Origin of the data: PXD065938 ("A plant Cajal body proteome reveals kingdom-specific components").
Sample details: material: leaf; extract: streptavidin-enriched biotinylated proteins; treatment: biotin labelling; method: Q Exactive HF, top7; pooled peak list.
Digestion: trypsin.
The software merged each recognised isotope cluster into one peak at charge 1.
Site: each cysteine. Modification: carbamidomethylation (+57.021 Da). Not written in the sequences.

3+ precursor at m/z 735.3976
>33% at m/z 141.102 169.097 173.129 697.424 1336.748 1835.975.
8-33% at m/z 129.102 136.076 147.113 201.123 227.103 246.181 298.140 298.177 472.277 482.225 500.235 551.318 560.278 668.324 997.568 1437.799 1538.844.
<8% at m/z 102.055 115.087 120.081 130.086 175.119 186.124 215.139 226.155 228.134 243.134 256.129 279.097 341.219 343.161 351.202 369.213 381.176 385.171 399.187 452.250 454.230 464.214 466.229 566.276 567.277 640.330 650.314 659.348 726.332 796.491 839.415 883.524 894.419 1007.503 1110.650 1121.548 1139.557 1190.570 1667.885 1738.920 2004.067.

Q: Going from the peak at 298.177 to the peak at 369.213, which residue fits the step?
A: gap=71.036; residue=alanine (A); residue mass=71.037

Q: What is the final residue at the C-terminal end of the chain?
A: Lysine (K)

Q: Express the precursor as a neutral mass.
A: It is 2203.171 Da, since (m/z − 1.00728) × 3 gives that value.

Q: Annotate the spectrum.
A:
immonium E	102.055
y(1)-H2O	129.102
y(1)-NH3	130.086
int(PA-CO)	141.102
y(1)	147.113
int(PA)	169.097
a(2)	173.129
b(2)	201.123
int(EI-CO)	215.139
int(PK)	226.155
int(PE)	227.103
int(IN)	228.134
int(EI)	243.134
y(2)	246.181
int(PAE)	298.140
b(3)	298.177
a(4)	341.219
b(4)-H2O	351.202
b(4)	369.213
int(PAET)	399.187
int(PKPQ[+0.9840])	452.250
int(PEIN)	454.230
int(PAPAE)	466.229
y(4)	472.277
int(PAETT)	500.235
int(PKPQ[+0.9840]V)	551.318
int(PAPAET)	567.277
int(PEINSV)	640.330
y(6)	697.424
y(7)	796.491
y(8)	883.524
y(9)	997.568
y(10)	1110.650
y(12)	1336.748
y(13)	1437.799
y(14)	1538.844
y(15)	1667.885
y(16)	1738.920
y(17)	1835.975
y(19)	2004.067

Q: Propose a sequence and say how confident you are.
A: SLPAPAETTPEINSVPKPQ[+0.9840]VK (98%)